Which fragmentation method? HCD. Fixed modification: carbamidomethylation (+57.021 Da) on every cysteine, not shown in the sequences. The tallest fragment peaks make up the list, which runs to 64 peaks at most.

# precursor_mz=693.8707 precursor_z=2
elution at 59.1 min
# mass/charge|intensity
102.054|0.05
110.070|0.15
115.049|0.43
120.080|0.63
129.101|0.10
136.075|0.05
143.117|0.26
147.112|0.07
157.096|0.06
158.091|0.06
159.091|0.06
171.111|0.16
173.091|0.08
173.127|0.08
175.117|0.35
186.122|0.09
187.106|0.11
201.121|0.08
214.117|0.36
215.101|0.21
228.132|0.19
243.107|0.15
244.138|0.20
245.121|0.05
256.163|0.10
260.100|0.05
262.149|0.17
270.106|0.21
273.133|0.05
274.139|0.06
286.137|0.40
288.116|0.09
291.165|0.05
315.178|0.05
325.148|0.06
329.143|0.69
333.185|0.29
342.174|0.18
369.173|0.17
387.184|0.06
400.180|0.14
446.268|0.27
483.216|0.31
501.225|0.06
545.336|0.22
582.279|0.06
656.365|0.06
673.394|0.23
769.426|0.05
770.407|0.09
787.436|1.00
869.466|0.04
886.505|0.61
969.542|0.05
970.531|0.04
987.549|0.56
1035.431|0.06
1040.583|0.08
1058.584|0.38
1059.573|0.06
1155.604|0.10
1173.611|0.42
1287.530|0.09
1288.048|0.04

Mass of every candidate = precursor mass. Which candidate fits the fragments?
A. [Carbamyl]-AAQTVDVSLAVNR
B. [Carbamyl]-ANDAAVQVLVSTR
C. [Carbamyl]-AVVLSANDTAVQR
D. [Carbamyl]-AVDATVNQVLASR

Best fit: D
The b and y ion matches total 2 for A, 2 for B, 4 for C and 16 for D.

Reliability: almost certain, 99%
Ion assignments:
  115.049 b1
  158.091 y1-NH3
  173.091 int AT
  173.127 int TV-CO
  175.117 y1
  186.122 a2
  187.106 int VD-CO
  201.121 int TV
  214.117 b2
  215.101 int VD
  228.132 int QV
  243.107 int NQ
  244.138 y2-H2O
  245.121 y2-NH3
  262.149 y2
  270.106 int DAT-H2O
  286.137 int VDA
  288.116 int DAT
  315.178 y3-H2O
  329.143 b3
  333.185 y3
  342.174 int VNQ
  387.184 int VDAT
  400.180 b4
  446.268 y4
  483.216 b5-H2O
  501.225 b5
  545.336 y5
  582.279 b6-H2O
  656.365 y6-NH3
  673.394 y6
  769.426 y7-H2O
  770.407 y7-NH3
  787.436 y7
  886.505 y8
  969.542 y9-H2O
  970.531 y9-NH3
  987.549 y9
  1040.583 y10-H2O
  1058.584 y10
  1155.604 y11-H2O
  1173.611 y11